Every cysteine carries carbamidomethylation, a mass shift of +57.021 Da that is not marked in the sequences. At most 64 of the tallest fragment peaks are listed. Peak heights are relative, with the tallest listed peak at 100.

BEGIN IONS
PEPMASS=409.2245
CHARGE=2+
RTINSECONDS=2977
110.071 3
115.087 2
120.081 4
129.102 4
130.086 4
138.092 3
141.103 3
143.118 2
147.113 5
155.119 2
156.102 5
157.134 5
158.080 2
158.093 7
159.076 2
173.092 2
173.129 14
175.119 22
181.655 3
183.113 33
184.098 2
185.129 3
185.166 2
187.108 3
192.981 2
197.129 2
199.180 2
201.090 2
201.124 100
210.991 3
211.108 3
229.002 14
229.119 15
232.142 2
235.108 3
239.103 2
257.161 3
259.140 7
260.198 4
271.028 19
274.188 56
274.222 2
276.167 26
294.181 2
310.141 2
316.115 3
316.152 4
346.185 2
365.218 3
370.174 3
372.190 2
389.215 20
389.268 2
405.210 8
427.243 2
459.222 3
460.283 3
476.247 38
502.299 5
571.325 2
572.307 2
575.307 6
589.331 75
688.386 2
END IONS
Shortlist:
- EVSLDVR - 99%
Mods: none; Calculated monoisotopic mass: 816.4341 Da; Error: +0.4 ppm; Cleavages seen: 5 of 6; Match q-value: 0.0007; Protein's organism: Mycobacterium tuberculosis; Neutral mass: 816.434 Da; Order not fixed by the main ion series: E1-V2
What each peak is: 201.124 a2+ | 589.331 y5+ | 274.188 y2+ | 175.119 y1+ | 389.215 y3+ | 229.119 b2+ | 158.093 y1-NH3+ | 502.299 y4+ | 316.152 b3+ | 257.161 y2-NH3+ | 187.108 VS internal | 211.108 b2-H2O+ | 572.307 y5-NH3+ | 372.190 y3-NH3+ | 571.325 y5-H2O+

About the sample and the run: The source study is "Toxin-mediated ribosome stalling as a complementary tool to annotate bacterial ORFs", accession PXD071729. The sample was taken from Mycobacterium tuberculosis H37Rv. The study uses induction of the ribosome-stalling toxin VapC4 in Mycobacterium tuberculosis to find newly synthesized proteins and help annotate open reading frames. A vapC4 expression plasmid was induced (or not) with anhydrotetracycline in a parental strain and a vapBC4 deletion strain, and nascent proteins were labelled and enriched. Proteins were subjected to digestion with trypsin. Mass spectrometer used: Orbitrap Eclipse.